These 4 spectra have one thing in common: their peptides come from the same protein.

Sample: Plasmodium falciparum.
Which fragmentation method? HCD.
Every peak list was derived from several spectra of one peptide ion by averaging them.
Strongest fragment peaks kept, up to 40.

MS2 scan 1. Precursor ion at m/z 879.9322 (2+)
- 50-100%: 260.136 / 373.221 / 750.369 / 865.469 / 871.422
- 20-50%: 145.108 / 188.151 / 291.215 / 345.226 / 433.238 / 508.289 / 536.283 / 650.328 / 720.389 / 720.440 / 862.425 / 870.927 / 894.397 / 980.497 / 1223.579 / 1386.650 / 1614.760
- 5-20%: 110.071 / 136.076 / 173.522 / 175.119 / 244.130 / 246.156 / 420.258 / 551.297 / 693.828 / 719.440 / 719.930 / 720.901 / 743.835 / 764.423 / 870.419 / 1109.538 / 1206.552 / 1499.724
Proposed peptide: [+144.1021]-DIYNEDTGRMEK[+144.1021], almost certain, 99%
Fragment annotation:
| m/z | ion |
|---|---|
| 136.076 | imm Y |
| 145.108 | cleaved tag |
| 260.136 | b1+ |
| 291.215 | y1+ |
| 345.226 | a2+ |
| 373.221 | b2+ |
| 420.258 | y2+ |
| 433.238 | y6++ |
| 508.289 | a3+ |
| 536.283 | b3+ |
| 551.297 | y3+ |
| 650.328 | b4+ |
| 693.828 | y10++ |
| 750.369 | y11++ |
| 764.423 | y5+ |
| 865.469 | y6+ |
| 870.927 | prec-H2O++ |
| 871.422 | prec-NH3++ |
| 894.397 | b6+ |
| 980.497 | y7+ |
| 1109.538 | y8+ |
| 1206.552 | y9-NH3+ |
| 1223.579 | y9+ |
| 1386.650 | y10+ |
| 1499.724 | y11+ |

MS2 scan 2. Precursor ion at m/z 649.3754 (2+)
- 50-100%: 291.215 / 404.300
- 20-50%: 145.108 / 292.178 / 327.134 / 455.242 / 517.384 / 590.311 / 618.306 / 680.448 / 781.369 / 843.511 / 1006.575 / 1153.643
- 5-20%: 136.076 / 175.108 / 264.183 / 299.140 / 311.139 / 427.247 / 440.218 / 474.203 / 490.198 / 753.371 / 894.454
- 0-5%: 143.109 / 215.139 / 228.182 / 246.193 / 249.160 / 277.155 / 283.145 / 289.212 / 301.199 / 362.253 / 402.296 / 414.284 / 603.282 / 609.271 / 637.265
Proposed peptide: [+144.1021]-FYYYIIK[+144.1021], almost certain, 99%
Fragment annotation:
| m/z | ion |
|---|---|
| 136.076 | imm Y |
| 145.108 | cleaved tag |
| 249.160 | YI-CO internal |
| 264.183 | a1+ |
| 277.155 | YI internal |
| 291.215 | y1+ |
| 292.178 | b1+ |
| 299.140 | YY-CO internal |
| 327.134 | YY internal |
| 404.300 | y2+ |
| 427.247 | a2+ |
| 440.218 | YYI internal |
| 455.242 | b2+ |
| 490.198 | YYY internal |
| 517.384 | y3+ |
| 590.311 | a3+ |
| 603.282 | YYYI internal |
| 618.306 | b3+ |
| 680.448 | y4+ |
| 753.371 | a4+ |
| 781.369 | b4+ |
| 843.511 | y5+ |
| 894.454 | b5+ |
| 1006.575 | y6+ |

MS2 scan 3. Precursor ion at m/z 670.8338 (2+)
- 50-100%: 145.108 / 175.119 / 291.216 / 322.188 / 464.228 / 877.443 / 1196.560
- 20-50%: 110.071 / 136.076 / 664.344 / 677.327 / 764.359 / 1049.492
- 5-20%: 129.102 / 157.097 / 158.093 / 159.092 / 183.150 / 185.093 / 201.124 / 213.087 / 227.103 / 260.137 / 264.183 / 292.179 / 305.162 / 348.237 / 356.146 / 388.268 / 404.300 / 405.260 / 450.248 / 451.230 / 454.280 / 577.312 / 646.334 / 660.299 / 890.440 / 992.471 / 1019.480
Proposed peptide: [+144.1021]-FGDLSPEEFR, almost certain, 99%
Fragment annotation:
| m/z | ion |
|---|---|
| 145.108 | cleaved tag |
| 157.097 | SP-CO internal |
| 158.093 | y1-NH3+ |
| 175.119 | y1+ |
| 185.093 | SP internal |
| 201.124 | LS internal |
| 227.103 | PE internal |
| 264.183 | a1+ |
| 292.179 | b1+ |
| 305.162 | y2-NH3+ |
| 322.188 | y2+ |
| 356.146 | PEE internal |
| 451.230 | y3+ |
| 464.228 | b3+ |
| 577.312 | b4+ |
| 646.334 | b5-H2O+ |
| 660.299 | y5-NH3+ |
| 664.344 | b5+ |
| 677.327 | y5+ |
| 764.359 | y6+ |
| 877.443 | y7+ |
| 890.440 | b7+ |
| 992.471 | y8+ |
| 1019.480 | b8+ |
| 1049.492 | y9+ |

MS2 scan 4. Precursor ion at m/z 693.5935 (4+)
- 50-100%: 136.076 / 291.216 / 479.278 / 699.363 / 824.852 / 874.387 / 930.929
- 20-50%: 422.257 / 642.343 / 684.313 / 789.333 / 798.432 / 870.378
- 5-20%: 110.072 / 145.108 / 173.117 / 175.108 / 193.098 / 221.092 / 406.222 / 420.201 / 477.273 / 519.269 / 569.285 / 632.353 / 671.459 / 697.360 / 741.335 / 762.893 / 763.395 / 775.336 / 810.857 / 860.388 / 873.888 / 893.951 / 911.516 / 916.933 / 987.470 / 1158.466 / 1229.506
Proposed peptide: [+144.1021]-GGFYDGEC[+57.0215]GAAPNHAVILVGYGMK[+144.1021], almost certain, 99%
Fragment annotation:
| m/z | ion |
|---|---|
| 110.072 | imm H |
| 136.076 | imm Y |
| 145.108 | cleaved tag |
| 193.098 | GY-CO internal |
| 221.092 | GY internal |
| 291.216 | y1+ |
| 406.222 | b3+ |
| 420.201 | APNH internal |
| 422.257 | y2+ |
| 479.278 | y3+ |
| 519.269 | PNHAV internal |
| 569.285 | b4+ |
| 632.353 | PNHAVI internal |
| 642.343 | y4+ |
| 684.313 | b5+ |
| 699.363 | y5+ |
| 741.335 | b6+ |
| 789.333 | b14++ |
| 798.432 | y6+ |
| 824.852 | b15++ |
| 870.378 | b7+ |
| 874.387 | b16++ |
| 911.516 | y7+ |
| 930.929 | b17++ |
| 987.470 | b18++ |
| 1158.466 | b10+ |
| 1229.506 | b11+ |

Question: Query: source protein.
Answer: Falcipain-3 (FP3, Q8IIL0).

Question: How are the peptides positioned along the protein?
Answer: FGDLSPEEFR (220-229), GGFYDGECGAAPNHAVILVGYGMK (412-435), DIYNEDTGRMEK (436-447), FYYYIIK (448-454).

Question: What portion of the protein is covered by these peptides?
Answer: Coverage by residue: 53 of 492 (11%).